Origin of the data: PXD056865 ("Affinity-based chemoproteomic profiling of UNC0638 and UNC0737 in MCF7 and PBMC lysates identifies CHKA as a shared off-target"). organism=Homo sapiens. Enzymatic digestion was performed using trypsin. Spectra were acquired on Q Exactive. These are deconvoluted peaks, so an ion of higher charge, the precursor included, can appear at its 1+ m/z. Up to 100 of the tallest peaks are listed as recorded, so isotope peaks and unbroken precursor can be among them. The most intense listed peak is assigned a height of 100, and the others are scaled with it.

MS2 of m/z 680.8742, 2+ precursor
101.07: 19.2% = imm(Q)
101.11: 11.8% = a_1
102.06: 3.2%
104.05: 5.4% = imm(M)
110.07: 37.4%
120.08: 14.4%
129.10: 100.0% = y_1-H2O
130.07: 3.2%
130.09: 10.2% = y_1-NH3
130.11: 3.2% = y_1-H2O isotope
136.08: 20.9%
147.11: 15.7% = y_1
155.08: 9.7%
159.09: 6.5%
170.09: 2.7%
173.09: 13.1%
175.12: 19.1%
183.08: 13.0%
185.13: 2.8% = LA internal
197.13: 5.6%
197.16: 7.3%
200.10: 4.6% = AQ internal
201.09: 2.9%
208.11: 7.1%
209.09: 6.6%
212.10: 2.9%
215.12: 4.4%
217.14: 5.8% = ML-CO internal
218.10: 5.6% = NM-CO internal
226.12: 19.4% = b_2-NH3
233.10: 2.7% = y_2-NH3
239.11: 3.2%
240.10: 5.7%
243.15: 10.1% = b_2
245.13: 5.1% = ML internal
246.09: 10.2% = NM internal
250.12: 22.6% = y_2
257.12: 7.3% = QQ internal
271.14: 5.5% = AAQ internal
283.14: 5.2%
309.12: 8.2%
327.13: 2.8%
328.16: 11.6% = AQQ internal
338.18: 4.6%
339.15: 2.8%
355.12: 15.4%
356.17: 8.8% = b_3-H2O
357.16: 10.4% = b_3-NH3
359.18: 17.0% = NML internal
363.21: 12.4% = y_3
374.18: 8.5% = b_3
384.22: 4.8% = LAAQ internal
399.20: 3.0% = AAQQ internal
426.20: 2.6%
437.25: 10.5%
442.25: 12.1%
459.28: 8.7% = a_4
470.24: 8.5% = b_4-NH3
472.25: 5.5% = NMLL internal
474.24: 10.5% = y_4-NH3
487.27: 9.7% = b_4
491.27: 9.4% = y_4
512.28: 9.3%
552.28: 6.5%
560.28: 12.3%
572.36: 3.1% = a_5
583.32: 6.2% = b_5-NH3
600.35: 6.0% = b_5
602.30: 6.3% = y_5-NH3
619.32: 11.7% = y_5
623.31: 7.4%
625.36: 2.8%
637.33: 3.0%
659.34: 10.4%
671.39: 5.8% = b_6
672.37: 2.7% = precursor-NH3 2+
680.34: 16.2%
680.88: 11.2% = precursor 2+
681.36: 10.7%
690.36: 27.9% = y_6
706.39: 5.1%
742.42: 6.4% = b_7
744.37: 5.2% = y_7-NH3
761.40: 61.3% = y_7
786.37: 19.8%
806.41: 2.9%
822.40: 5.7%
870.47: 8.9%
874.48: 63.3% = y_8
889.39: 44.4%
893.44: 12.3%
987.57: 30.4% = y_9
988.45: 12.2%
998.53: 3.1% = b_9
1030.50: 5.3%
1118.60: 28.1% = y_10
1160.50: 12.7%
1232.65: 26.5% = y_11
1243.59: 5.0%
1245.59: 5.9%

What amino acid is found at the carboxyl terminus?
Lysine (K)

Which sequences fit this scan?
KNMLLAAQQLCK - 99%